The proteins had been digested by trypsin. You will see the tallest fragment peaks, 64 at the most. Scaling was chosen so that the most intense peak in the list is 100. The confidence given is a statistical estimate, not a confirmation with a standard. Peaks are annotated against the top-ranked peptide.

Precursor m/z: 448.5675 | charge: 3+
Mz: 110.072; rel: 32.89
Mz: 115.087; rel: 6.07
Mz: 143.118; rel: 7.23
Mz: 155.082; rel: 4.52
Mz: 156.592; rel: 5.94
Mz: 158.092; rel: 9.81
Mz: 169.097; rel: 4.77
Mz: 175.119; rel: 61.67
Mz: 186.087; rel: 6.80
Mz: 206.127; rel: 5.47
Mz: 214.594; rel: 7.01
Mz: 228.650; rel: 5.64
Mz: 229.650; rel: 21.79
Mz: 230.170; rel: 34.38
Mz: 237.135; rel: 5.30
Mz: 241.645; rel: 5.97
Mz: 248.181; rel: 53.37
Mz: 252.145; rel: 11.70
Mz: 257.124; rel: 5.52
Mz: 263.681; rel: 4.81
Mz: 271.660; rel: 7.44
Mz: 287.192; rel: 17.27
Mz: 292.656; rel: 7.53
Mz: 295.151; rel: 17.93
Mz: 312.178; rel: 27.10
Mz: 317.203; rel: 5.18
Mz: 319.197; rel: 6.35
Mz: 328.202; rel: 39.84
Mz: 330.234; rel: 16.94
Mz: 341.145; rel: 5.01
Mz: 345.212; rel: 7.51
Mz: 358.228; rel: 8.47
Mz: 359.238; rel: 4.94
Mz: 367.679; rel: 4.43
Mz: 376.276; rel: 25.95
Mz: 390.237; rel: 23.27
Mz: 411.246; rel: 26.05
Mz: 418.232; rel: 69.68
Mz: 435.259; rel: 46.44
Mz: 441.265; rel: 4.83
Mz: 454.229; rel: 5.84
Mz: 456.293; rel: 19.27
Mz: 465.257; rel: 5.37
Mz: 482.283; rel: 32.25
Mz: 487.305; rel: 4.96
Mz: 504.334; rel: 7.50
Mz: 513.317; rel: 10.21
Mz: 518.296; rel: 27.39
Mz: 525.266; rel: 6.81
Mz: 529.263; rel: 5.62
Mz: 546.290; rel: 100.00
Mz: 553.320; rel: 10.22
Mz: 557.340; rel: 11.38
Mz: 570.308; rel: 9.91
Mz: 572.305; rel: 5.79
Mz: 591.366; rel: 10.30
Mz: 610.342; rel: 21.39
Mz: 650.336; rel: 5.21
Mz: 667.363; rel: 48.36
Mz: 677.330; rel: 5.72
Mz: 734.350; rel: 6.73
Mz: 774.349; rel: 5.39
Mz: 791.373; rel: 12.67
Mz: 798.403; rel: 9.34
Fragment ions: b3 (546.290) | b2 (418.232) | y1 (175.119) | y7 (667.363) | cleaved tag (230.170) | imm H (110.072) | y4 (482.283) | a3 (518.296) | y2 (312.178) | y3 (411.246) | a2 (390.237) | y6 (610.342) | y2-NH3 (295.151) | b1 (287.192) | b6 (791.373) | y5 (553.320) | y1-NH3 (158.092) | y8 (798.403) | int(GGA) (186.087) | b5 (734.350) | y4++ (241.645) | y2++ (156.592) | b4 (677.330) | int(GGAA) (257.124) | y3++ (206.127) | b6-NH3 (774.349) | y4-NH3 (465.257) | int(VH) (237.135) | y7-NH3 (650.336)
Proposed peptides:
  [TMT6plex]-GMQMGGAAVHR (0.99)
Theoretical neutral mass: 1342.6801 Da; Precursor error: +0.4 ppm; Cleavages seen: 10 of 10; Order not shown by the fragments: none